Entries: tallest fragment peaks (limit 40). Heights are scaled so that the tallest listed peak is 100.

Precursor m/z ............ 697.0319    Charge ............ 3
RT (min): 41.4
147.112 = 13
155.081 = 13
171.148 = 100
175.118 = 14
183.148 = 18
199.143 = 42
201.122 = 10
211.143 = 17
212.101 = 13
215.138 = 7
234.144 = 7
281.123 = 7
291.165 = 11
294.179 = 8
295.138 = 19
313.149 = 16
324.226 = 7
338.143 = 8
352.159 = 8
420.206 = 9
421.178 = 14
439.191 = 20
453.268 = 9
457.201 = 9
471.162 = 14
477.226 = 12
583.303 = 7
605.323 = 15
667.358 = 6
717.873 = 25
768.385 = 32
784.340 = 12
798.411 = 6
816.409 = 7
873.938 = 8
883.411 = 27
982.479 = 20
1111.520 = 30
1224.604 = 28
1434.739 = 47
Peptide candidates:
* VVSGPGGTPIIEVDYKGE[+57.0215]SK (70%)
Observed mass: 2088.074 Da
Peak annotations:
147.112 = 13 <y1>
155.081 = 13 <internal GP>
171.148 = 100 <a2>
175.118 = 14 <?>
183.148 = 18 <internal PI-CO>
199.143 = 42 <b2>
201.122 = 10 <?>
211.143 = 17 <internal PI>
212.101 = 13 <internal GPG>
215.138 = 7 <?>
234.144 = 7 <y2>
281.123 = 7 <?>
291.165 = 11 <?>
294.179 = 8 <?>
295.138 = 19 <?>
313.149 = 16 <internal PGGT>
324.226 = 7 <internal PII>
338.143 = 8 <?>
352.159 = 8 <?>
420.206 = 9 <y3>
421.178 = 14 <?>
439.191 = 20 <?>
453.268 = 9 <internal PIIE>
457.201 = 9 <?>
471.162 = 14 <?>
477.226 = 12 <y4>
583.303 = 7 <?>
605.323 = 15 <y5>
667.358 = 6 <internal PIIEVD>
717.873 = 25 <y12^2+>
768.385 = 32 <y6>
784.340 = 12 <?>
798.411 = 6 <b16-NH3^2+>
816.409 = 7 <y15-H2O^2+>
873.938 = 8 <y16^2+>
883.411 = 27 <y7>
982.479 = 20 <y8>
1111.520 = 30 <y9>
1224.604 = 28 <y10>
1434.739 = 47 <y12>

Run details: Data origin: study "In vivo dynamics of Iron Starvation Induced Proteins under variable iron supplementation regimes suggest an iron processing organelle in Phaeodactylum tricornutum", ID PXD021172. Taxon: Phaeodactylum tricornutum. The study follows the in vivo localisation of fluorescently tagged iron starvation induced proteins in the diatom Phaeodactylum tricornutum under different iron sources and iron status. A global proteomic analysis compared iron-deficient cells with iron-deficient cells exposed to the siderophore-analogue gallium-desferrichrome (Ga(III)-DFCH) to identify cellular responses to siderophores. Experimental condition: material: cells. The proteins had been digested by trypsin. The experiment used Q Exactive Plus as its mass spectrometer.